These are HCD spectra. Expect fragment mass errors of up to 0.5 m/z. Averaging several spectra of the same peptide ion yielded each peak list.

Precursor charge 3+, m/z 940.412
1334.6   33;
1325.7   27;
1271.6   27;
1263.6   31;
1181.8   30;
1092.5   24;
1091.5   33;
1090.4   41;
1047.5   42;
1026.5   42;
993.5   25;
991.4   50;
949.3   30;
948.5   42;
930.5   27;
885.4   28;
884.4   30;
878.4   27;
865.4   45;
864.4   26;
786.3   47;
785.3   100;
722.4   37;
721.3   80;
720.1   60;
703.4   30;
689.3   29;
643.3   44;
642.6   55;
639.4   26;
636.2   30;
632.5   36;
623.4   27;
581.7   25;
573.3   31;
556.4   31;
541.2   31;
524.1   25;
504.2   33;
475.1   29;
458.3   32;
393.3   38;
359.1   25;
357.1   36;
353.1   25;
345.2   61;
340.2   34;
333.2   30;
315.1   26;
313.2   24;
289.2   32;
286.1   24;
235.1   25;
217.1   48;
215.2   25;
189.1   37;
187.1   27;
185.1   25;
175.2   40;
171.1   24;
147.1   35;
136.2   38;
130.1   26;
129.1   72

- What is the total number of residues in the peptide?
  The peptide has 24 residues.

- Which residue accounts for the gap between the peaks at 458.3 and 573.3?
  Observed 115.0, residue mass 115.0, matched to aspartate (D).

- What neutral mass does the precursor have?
  Using (m/z − 1.00728) × 3, the mass is 2818.214 Da.

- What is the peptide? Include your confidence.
  SEQLDM(ox)YM(ox)QLDVATDVYPM(ox)HAGEK - 0.99

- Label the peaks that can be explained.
  129.1: y1-18; 136.2: imm. Y; 147.1: y1; 189.1: a2; 217.1: b2; 315.1: y3-18; 333.2: y3; 345.2: b3; 393.3: y7^2; 458.3: b4; 541.2: y5; 573.3: b5; 581.7: y10^2; 632.5: y11^2; 785.3: y7; 786.3: y7+i; 865.4: b7-18; 930.5: y8-18; 948.5: y8; 949.3: y8+i; 1047.5: y9; 1181.8: y20^2; 1263.6: y11; 1271.6: b10; 1334.6: y12

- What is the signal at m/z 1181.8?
  The m/z 1181.8 peak is y20^2, meaning the last 20 residues (DMYMQLDVATDVYPMHAGEK), charge 2+.

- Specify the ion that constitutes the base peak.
  mz=785.3; ion=y7; description=the last 7 residues (PMHAGEK), charge 1+